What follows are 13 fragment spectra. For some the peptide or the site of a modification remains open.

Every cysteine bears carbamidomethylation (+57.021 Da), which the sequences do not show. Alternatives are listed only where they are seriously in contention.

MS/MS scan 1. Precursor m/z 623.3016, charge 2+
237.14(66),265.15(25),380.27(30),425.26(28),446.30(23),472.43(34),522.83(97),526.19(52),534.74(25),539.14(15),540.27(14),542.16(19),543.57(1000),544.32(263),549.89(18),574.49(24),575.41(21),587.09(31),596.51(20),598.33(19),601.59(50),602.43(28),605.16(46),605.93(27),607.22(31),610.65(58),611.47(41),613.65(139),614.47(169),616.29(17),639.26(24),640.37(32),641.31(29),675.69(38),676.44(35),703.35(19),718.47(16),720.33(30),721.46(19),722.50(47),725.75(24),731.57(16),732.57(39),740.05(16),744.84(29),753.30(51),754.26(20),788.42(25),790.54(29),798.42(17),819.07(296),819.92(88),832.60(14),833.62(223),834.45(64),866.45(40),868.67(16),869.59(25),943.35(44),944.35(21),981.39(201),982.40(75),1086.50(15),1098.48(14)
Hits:
#1 TYDLNITYDK, very likely
Labelled peaks: 981.39 -> y8; 614.47 -> prec-H2O(2+); 982.40 -> y8 iso1; 237.14 -> a2; 526.19 -> y4; 753.30 -> y6; 866.45 -> y7; 607.22 -> b5; 720.33 -> b6; 380.27 -> b3; 425.26 -> y3; 265.15 -> b2; 639.26 -> y5; 754.26 -> y6 iso1

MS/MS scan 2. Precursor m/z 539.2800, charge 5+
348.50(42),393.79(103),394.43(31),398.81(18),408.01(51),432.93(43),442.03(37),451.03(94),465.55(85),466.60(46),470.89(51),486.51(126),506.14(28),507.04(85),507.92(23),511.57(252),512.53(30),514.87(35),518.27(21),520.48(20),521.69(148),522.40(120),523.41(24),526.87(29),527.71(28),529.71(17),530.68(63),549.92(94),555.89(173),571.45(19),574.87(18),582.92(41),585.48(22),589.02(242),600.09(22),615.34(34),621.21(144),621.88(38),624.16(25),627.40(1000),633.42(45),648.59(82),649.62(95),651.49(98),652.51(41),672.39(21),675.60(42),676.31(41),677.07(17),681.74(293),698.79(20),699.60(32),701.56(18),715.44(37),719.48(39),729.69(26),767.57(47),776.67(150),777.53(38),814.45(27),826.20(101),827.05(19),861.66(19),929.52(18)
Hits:
#1 VTHLSLYDVMHTPGVAADLSHISTK, near certain
Labelled peaks: 627.40 -> y18(3+); 681.74 -> y19(3+); 589.02 -> y17(3+); 555.89 -> y16(3+); 776.67 -> b14(2+); 521.69 -> y10(2+); 486.51 -> y9(2+); 826.20 -> b15(2+); 651.49 -> b6; 451.03 -> y8(2+) or b4; 465.55 -> b8(2+); 648.59 -> y13(2+); 633.42 -> b6-H2O; 652.51 -> b6 iso1; 814.45 -> b7; 585.48 -> y5; 672.39 -> y6

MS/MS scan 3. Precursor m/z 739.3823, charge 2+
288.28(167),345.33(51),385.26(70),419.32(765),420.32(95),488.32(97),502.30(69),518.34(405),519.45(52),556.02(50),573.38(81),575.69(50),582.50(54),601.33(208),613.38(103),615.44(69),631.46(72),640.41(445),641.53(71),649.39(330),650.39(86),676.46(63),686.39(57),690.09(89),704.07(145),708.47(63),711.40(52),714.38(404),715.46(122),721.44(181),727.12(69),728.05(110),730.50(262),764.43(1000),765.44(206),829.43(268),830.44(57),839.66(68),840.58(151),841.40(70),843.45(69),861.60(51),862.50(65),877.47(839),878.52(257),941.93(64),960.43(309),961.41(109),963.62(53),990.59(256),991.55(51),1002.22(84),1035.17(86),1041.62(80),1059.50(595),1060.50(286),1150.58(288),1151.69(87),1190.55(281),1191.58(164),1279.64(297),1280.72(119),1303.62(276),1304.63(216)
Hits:
#1 VVECLLDMVMLR, near certain
Labelled peaks: 764.43 -> y6; 877.47 -> y7; 419.32 -> y3; 1059.50 -> b9; 640.41 -> y10(2+); 518.34 -> y4; 714.38 -> b6; 649.39 -> y5; 960.43 -> b8; 1279.64 -> y10; 1150.58 -> y9; 1060.50 -> b9 iso1; 1190.55 -> b10; 1303.62 -> b11; 829.43 -> b7; 730.50 -> prec-H2O(2+); 878.52 -> y7 iso1; 990.59 -> y8; 1304.63 -> b11 iso1; 601.33 -> b5; 765.44 -> y6 iso1; 288.28 -> y2; 1191.58 -> b10 iso1; 715.46 -> b6 iso1; 1280.72 -> y10 iso1; 961.41 -> b8 iso1; 488.32 -> b4; 420.32 -> y3 iso1; 690.09 -> y11(2+); 1151.69 -> y9 iso1; 650.39 -> y5 iso1; 573.38 -> a5; 1041.62 -> b9-H2O; 830.44 -> b7 iso1; 686.39 -> a6; 519.45 -> y4 iso1; 991.55 -> y8 iso1

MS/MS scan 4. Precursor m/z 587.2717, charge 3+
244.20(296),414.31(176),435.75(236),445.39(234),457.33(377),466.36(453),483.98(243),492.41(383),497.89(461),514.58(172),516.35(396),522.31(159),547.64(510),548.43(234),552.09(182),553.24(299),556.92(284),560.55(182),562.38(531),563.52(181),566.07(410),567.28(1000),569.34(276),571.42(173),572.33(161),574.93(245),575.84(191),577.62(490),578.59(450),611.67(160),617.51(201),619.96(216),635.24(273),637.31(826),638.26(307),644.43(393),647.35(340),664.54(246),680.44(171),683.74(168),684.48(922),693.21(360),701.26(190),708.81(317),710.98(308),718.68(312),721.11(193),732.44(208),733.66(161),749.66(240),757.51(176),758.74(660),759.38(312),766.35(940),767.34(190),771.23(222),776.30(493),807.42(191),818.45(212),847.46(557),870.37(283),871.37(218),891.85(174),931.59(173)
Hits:
#1 RVFITDDFEDM(+15.99)MPK, likely
#2 RVFITDDFEDMM(+15.99)PK, long shot
Too few site-determining ions to place the modification firmly.
Labelled peaks (best match): 766.35 -> y6; 637.31 -> y5; 758.74 -> b12(2+); 847.46 -> b7; 562.38 -> b9(2+); 497.89 -> b8(2+); 516.35 -> b4; 457.33 -> y7(2+); 693.21 -> b11(2+); 638.26 -> y5 iso1; 244.20 -> y2; 619.96 -> b10(2+); 732.44 -> b6; 617.51 -> b5; 807.42 -> b13(2+); 767.34 -> y6 iso1; 514.58 -> y8(2+); 522.31 -> y4

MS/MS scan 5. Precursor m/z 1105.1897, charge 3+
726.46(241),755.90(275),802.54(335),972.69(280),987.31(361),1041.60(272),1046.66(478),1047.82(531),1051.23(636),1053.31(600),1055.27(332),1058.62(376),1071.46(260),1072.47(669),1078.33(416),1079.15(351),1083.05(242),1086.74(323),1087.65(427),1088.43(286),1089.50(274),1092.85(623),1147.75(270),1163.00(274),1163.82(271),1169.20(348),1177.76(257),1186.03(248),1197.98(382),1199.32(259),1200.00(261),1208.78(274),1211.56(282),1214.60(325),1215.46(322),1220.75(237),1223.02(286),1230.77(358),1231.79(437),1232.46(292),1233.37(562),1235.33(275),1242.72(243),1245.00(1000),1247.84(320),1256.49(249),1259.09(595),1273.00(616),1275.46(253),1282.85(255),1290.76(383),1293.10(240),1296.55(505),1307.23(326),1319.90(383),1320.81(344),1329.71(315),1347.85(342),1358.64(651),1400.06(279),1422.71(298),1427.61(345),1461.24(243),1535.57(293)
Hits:
#1 VGPDTENIYTDDFFEKLDGVANALDNVDAR, very likely
Labelled peaks: 1245.00 -> y22(2+); 1072.47 -> y29(3+) or b10-H2O; 1358.64 -> y24(2+); 1058.62 -> y10; 987.31 -> y9; 1427.61 -> b26(2+); 802.54 -> y7; 1055.27 -> y19(2+); 1214.60 -> y12; 1329.71 -> y13; 1422.71 -> y25(2+); 1163.00 -> y21(2+); 1041.60 -> y10-NH3 or b18-H2O(2+); 1256.49 -> b23(2+)

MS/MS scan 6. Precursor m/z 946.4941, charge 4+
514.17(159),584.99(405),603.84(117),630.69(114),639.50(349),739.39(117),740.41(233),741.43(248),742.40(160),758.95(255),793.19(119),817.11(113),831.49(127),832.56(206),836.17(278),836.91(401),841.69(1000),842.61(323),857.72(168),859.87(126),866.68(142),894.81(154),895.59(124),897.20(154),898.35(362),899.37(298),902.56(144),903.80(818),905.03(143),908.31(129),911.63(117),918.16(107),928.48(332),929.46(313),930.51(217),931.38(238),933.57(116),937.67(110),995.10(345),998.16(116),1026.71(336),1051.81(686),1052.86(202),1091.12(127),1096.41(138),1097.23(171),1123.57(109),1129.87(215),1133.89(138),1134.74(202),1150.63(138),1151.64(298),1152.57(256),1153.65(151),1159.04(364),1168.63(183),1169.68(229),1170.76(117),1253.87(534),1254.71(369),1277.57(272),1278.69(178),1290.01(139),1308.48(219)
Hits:
#1 TAHSVVRPASEAAPAASGAGAELPPGFDPQGILEDIRK, very likely
Labelled peaks: 841.69 -> y15(2+); 1051.81 -> b23(2+); 1253.87 -> y25(2+); 584.99 -> y10(2+); 1159.04 -> y35(3+); 639.50 -> b13(2+); 995.10 -> b22(2+); 1026.71 -> y19(2+); 1151.64 -> y10-NH3; 1277.57 -> b13; 1152.57 -> y10-NH3 iso1; 758.95 -> b16(2+); 1169.68 -> y23(2+); 1308.48 -> b28(2+); 1129.87 -> y34(3+); 1168.63 -> y10; 1278.69 -> b13 iso1; 894.81 -> b20(2+); 902.56 -> b9-NH3; 866.68 -> b19(2+); 1150.63 -> y10-H2O; 603.84 -> b12(2+)

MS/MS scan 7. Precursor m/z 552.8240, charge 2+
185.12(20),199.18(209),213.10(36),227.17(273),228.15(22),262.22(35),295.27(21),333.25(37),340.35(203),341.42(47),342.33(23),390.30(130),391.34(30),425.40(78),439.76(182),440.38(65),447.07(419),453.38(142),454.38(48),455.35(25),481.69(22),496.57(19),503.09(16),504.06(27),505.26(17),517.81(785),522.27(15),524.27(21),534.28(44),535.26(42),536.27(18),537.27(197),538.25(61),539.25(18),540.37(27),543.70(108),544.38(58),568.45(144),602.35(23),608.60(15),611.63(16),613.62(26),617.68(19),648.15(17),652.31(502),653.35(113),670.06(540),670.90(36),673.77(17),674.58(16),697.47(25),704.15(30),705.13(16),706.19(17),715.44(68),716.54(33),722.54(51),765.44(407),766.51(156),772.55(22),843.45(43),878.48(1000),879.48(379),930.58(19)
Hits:
#1 LILLDFGASR, near certain
Labelled peaks: 878.48 -> y8; 652.31 -> y6; 765.44 -> y7; 879.48 -> y8 iso1; 227.17 -> b2; 199.18 -> a2; 340.35 -> b3; 537.27 -> y5; 439.76 -> y8(2+); 766.51 -> y7 iso1; 568.45 -> b5; 453.38 -> b4; 390.30 -> y4; 653.35 -> y6 iso1; 543.70 -> prec-H2O(2+); 425.40 -> a4; 715.44 -> b6; 538.25 -> y5 iso1; 454.38 -> b4 iso1; 843.45 -> b8; 333.25 -> y3; 262.22 -> y2; 716.54 -> b6 iso1; 391.34 -> y4 iso1; 540.37 -> a5; 697.47 -> b6-H2O; 772.55 -> b7; 930.58 -> b9

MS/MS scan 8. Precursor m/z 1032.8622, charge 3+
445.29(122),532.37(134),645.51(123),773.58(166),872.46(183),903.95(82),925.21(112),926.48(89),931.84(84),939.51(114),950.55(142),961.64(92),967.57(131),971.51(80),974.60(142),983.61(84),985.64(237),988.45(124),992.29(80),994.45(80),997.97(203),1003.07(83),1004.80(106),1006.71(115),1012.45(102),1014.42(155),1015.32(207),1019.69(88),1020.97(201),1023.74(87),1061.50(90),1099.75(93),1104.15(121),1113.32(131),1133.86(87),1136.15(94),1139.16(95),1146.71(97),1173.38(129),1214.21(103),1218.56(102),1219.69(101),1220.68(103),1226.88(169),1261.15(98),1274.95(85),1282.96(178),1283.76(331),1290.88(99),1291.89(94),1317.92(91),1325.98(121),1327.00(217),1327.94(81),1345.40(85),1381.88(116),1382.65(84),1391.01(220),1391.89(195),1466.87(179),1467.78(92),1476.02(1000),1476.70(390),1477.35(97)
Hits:
#1 NSDM(+15.99)FWKPTIAVEGDVASFIVQISQGLK, very likely
Labelled peaks: 1476.02 -> b27(2+); 985.64 -> y9; 1391.01 -> y25(2+) or b25(2+); 1327.00 -> b24(2+); 1466.87 -> b27-H2O(2+); 1226.88 -> b22(2+); 773.58 -> y7; 532.37 -> y5; 1113.32 -> b20(2+); 645.51 -> y6; 445.29 -> y4; 1104.15 -> b20-H2O(2+); 1381.88 -> b25-H2O(2+) or y25-H2O(2+); 939.51 -> b17(2+); 1218.56 -> b10-H2O; 1290.88 -> y12; 1291.89 -> y12 iso1; 903.95 -> b16(2+); 994.45 -> a8

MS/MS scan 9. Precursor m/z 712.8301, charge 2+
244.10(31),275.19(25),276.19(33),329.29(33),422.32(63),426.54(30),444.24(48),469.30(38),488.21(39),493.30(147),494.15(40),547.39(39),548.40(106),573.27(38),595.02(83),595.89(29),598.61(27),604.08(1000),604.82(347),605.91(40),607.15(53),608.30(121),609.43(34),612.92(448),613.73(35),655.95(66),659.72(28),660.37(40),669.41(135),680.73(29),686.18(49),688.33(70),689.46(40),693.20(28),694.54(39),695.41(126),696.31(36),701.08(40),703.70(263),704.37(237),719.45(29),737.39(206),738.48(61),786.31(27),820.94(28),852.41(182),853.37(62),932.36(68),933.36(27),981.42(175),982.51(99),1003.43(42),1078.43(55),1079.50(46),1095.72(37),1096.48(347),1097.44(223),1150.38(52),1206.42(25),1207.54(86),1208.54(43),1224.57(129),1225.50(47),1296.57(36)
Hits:
#1 SLQDEDEDAFKK, near certain
Labelled peaks: 604.08 -> y10-H2O(2+); 612.92 -> y10(2+); 1096.48 -> y9; 703.70 -> prec-H2O(2+); 1097.44 -> y9 iso1; 737.39 -> y6; 852.41 -> y7; 981.42 -> y8; 493.30 -> y4; 669.41 -> y11(2+); 1224.57 -> y10; 608.30 -> y5; 982.51 -> y8 iso1; 1207.54 -> y10-NH3; 688.33 -> b6; 932.36 -> b8; 422.32 -> y3; 853.37 -> y7 iso1; 738.48 -> y6 iso1; 1078.43 -> y9-H2O; 1150.38 -> b10; 444.24 -> b4; 1225.50 -> y10 iso1; 1208.54 -> y10-NH3 iso1; 1003.43 -> b9; 494.15 -> y4 iso1; 689.46 -> b6 iso1; 573.27 -> b5; 609.43 -> y5 iso1; 329.29 -> b3; 719.45 -> y6-H2O; 933.36 -> b8 iso1; 275.19 -> y2

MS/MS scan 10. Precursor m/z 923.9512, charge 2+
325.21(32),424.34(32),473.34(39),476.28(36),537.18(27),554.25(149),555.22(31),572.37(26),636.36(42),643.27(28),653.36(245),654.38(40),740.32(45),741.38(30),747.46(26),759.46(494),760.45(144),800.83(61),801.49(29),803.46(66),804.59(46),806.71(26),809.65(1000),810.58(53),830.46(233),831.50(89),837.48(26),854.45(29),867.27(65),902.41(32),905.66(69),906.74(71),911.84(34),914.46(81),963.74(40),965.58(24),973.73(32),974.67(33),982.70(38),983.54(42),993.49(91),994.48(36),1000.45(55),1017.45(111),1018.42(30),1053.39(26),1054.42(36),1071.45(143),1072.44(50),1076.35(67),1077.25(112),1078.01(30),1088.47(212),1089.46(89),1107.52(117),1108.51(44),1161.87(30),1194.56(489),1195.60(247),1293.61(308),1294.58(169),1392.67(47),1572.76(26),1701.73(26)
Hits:
#1 NDPQVVSNYAPWTVEK, near certain
Labelled peaks: 809.65 -> y14(2+); 759.46 -> y6; 1194.56 -> y10; 1293.61 -> y11; 1195.60 -> y10 iso1; 653.36 -> b6; 830.46 -> y7; 1088.47 -> b10; 1294.58 -> y11 iso1; 554.25 -> b5; 760.45 -> y6 iso1; 1071.45 -> b10-NH3; 1107.52 -> y9; 1017.45 -> b9; 993.49 -> y8; 1089.46 -> b10 iso1; 831.50 -> y7 iso1; 1000.45 -> b9-NH3; 1072.44 -> b10-NH3 iso1; 1392.67 -> y12; 740.32 -> b7; 1108.51 -> y9 iso1; 636.36 -> b6-NH3; 654.38 -> b6 iso1; 994.48 -> y8 iso1; 476.28 -> y4; 555.22 -> b5 iso1; 1018.42 -> b9 iso1; 854.45 -> b8; 537.18 -> b5-NH3; 837.48 -> b8-NH3

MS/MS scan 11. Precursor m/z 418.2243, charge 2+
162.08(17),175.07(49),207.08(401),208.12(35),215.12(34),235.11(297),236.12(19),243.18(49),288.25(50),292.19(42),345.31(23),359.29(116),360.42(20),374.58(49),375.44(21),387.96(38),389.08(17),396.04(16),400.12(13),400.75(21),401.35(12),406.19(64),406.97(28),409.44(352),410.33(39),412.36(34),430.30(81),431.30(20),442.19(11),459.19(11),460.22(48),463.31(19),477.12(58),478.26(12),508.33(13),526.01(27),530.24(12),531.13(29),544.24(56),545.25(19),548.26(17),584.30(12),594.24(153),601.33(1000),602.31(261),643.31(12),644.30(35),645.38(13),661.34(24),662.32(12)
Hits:
#1 SFGNAAIR, near certain
Labelled peaks: 601.33 -> y6; 207.08 -> a2; 409.44 -> prec-H2O(2+); 235.11 -> b2; 602.31 -> y6 iso1; 359.29 -> y3; 430.30 -> y4; 406.19 -> b4; 477.12 -> b5; 544.24 -> y5; 288.25 -> y2; 175.07 -> y1; 460.22 -> b5-NH3; 292.19 -> b3; 644.30 -> b7-NH3; 531.13 -> b6-NH3; 661.34 -> b7; 360.42 -> y3 iso1; 431.30 -> y4 iso1; 545.25 -> y5 iso1; 645.38 -> b7-NH3 iso1; 478.26 -> b5 iso1; 662.32 -> b7 iso1

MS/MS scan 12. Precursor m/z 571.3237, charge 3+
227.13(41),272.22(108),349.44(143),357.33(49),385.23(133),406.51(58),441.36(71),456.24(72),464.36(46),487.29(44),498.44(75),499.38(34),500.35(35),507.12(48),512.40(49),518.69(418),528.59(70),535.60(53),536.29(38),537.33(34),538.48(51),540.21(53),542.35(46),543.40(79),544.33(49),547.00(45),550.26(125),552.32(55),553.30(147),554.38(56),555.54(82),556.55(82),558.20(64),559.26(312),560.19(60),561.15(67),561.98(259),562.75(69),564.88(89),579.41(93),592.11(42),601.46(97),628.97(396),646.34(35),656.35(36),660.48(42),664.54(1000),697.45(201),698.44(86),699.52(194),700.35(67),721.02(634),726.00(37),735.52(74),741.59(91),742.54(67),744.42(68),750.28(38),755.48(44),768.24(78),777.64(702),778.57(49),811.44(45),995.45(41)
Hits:
#1 SALLAVTEGDERPLLK, near certain
Labelled peaks: 664.54 -> y12(2+); 777.64 -> y14(2+); 721.02 -> y13(2+); 518.69 -> y14(3+); 628.97 -> y11(2+); 385.23 -> b4; 272.22 -> b3; 579.41 -> y10(2+); 555.54 -> b6; 456.24 -> b5; 464.36 -> y8(2+); 755.48 -> y6; 656.35 -> b7

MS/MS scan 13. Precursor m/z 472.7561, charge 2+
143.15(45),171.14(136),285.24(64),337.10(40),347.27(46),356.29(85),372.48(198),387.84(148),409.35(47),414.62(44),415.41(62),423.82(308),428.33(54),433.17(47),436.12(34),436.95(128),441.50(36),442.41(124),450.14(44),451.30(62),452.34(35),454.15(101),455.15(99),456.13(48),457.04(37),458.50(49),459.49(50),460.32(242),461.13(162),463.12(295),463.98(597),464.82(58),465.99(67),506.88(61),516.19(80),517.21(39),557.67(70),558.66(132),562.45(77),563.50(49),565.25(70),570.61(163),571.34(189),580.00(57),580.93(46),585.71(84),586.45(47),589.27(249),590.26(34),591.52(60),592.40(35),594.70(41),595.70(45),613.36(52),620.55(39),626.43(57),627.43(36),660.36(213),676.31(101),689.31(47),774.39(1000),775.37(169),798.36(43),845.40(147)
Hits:
#1 VANAELAEK, near certain
Labelled peaks: 774.39 -> y7; 463.98 -> prec-H2O(2+); 589.27 -> y5; 460.32 -> y4; 660.36 -> y6; 571.34 -> y5-H2O; 775.37 -> y7 iso1; 387.84 -> y7(2+); 845.40 -> y8; 171.14 -> b2; 356.29 -> b4; 285.24 -> b3; 347.27 -> y3; 143.15 -> a2; 798.36 -> b8; 590.26 -> y5 iso1

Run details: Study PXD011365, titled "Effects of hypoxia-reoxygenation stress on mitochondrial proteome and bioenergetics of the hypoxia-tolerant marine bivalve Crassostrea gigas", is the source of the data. Origin (species): Magallana gigas. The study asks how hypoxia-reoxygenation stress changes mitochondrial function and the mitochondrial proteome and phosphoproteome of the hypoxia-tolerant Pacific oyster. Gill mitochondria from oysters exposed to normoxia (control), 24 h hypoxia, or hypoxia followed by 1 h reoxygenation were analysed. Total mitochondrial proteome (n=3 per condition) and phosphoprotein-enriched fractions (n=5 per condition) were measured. Enzyme: trypsin. Fragment m/z values are accurate only to about 0.5.